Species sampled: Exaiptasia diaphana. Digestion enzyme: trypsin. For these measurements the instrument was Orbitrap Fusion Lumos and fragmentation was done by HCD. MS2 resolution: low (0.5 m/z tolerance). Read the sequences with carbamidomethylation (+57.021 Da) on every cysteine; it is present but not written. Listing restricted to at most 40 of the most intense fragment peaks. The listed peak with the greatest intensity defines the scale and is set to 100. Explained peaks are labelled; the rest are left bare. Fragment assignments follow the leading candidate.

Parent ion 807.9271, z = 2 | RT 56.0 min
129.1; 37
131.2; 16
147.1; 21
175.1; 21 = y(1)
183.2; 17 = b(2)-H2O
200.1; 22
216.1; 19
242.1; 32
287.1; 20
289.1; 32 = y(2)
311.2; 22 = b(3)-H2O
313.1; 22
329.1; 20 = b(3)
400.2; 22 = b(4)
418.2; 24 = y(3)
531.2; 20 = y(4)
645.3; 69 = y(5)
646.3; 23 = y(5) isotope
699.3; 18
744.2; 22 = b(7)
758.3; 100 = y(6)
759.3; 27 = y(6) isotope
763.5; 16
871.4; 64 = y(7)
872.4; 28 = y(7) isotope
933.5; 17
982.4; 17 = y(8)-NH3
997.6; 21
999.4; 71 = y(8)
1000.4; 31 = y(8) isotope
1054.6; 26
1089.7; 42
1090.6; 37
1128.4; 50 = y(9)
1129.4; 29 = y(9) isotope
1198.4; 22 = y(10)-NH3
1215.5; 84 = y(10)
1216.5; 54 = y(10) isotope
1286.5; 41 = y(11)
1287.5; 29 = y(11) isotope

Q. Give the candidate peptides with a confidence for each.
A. LSQASEQIINLENR (almost certain)

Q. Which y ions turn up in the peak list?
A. y1, y2, y3, y4, y5, y6, y7, y8, y9, y10 and y11.

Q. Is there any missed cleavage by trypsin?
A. None.

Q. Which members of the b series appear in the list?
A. b3, b4 and b7.

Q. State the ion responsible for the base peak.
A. Ion y(6) is the peak at m/z 758.3: the last 6 residues (INLENR), charge 1+.